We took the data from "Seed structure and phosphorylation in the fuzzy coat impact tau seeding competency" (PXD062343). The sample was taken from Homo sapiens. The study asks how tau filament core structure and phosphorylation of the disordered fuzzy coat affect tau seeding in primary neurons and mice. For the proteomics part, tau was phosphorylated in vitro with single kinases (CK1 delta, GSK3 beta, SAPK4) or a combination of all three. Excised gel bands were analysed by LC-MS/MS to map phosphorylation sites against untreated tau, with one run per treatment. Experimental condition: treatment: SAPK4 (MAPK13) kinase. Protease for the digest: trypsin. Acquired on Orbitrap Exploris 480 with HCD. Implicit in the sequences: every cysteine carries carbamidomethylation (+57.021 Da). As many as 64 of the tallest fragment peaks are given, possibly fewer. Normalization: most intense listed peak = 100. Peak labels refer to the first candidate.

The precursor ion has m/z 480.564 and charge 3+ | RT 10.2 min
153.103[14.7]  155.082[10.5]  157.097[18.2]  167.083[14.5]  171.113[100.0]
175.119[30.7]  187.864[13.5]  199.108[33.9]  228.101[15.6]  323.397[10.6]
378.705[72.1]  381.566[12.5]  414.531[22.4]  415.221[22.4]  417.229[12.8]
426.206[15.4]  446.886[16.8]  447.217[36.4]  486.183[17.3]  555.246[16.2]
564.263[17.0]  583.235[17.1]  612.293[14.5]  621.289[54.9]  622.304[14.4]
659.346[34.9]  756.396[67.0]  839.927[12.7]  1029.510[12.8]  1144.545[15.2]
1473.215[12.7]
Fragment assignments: 175.12 = y1 +R, 659.35 = y6, 756.40 = y7 +P, 378.71 = y7(2+), 1029.51 = y10 +SGE, 1144.55 = y11 +S(fo), 621.29 = y12(2+) +P, 414.53 = y12(3+), 199.11 = b2 +TP, 555.25 = b6, 564.26 = y11-NH3(2+), 612.29 = y12-H2O(2+), 171.11 = a2, 486.18 = internal-PS(fo)SGE, 583.24 = internal-PPS(fo)SGE
Rank 1: TPPS(fo)SGEPPKSGDR 0.60; TPPSS(fo)GEPPKSGDR 0.25; another sequence or form 0.15
Organism: Homo sapiens